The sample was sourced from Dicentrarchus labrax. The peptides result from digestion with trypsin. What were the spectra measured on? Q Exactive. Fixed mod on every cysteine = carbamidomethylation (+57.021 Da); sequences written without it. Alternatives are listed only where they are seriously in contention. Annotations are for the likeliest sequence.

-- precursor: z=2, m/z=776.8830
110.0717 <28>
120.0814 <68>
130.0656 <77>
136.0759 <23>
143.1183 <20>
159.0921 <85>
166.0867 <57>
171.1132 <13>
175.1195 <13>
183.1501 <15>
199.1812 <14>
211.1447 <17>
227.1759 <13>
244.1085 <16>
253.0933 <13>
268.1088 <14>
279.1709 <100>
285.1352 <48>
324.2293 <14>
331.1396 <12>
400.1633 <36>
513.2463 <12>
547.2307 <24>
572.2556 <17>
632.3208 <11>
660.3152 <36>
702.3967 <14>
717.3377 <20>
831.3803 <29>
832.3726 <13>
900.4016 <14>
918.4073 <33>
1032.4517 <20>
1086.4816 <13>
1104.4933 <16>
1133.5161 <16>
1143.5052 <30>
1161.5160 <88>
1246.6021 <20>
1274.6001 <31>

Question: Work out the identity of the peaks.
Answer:
110.0717  immonium H
120.0814  immonium F
143.1183  int LG-CO
159.0921  immonium W
166.0867  y1
171.1132  int LG
199.1812  int IL-CO
227.1759  int IL
244.1085  int WG
253.0933  int HD
279.1709  y2
285.1352  b2
331.1396  int SWG
400.1633  b3
513.2463  int HDFL
547.2307  b4
572.2556  b10-H2O++
632.3208  a5
660.3152  b5
717.3377  b6
831.3803  b7
900.4016  b8-H2O
918.4073  b8
1086.4816  b9-H2O
1104.4933  b9
1133.5161  a10
1143.5052  b10-H2O
1161.5160  b10
1246.6021  a11
1274.6001  b11

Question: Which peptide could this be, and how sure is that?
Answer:
1. FHDFLGNSWGILF (almost certain, 99%)

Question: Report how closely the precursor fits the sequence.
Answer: With a calculated m/z of 776.8828, the error comes to +0.3 ppm.